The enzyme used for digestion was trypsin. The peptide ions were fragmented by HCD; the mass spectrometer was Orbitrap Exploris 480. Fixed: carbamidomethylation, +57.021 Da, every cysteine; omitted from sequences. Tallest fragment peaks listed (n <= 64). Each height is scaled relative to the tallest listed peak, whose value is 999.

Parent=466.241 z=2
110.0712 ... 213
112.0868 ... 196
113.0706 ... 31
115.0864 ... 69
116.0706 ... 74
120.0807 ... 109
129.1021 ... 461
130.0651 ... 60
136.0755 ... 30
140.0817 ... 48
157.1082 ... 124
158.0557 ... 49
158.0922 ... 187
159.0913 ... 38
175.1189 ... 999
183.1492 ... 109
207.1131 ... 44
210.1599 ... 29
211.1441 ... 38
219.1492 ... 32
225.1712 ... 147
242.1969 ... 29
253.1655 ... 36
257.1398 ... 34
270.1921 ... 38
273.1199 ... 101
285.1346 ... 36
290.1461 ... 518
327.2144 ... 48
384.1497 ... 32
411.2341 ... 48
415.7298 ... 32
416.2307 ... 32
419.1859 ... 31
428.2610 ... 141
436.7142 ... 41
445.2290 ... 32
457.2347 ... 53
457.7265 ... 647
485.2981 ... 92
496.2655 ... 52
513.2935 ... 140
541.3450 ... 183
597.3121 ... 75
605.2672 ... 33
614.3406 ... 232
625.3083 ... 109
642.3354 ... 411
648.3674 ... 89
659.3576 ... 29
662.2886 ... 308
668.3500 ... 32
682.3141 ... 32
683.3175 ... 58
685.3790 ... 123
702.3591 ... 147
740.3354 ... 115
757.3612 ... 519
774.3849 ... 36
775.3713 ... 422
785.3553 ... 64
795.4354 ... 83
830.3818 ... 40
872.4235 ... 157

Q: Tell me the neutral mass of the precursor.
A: Evaluating 2 × (m/z − 1.00728) gives 930.467 Da.

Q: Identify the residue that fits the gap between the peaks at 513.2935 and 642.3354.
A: With a residue mass of 129.0426, glutamate (E) matches the gap of 129.0419.

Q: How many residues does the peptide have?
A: A total of 7 residues.

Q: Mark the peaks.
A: 175.1189 y1+, 290.1461 y2+, 419.1859 y3+, 605.2672 y4+, 662.2886 y5+, 775.3713 y6+, 270.1921 b2+, 327.2144 b3+, 513.2935 b4+, 642.3354 b5+, 757.3612 b6+, 157.1082 y1-H2O+, 158.0922 y1-NH3+, 273.1199 y2-NH3+, 253.1655 b2-NH3+, 496.2655 b4-NH3+, 625.3083 b5-NH3+, 740.3354 b6-NH3+, 242.1969 a2+, 485.2981 a4+, 614.3406 a5+, 457.2347 precursor-H2O++, 457.7265 precursor-NH3++, 112.0868 imm R-NH3, 159.0913 imm W

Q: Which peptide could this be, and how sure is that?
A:
  RLGWEDR (confident)

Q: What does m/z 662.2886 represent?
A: Assignment for m/z 662.2886: y5+, i.e. the last 5 residues (GWEDR), charge 1+.

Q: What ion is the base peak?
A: The peak at m/z 175.1189 is y1+: the last residue (R), charge 1+.

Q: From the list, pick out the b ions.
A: b2, b3, b4, b5 and b6.

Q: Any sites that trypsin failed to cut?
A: Cleavage was missed after R1, for a total of 1.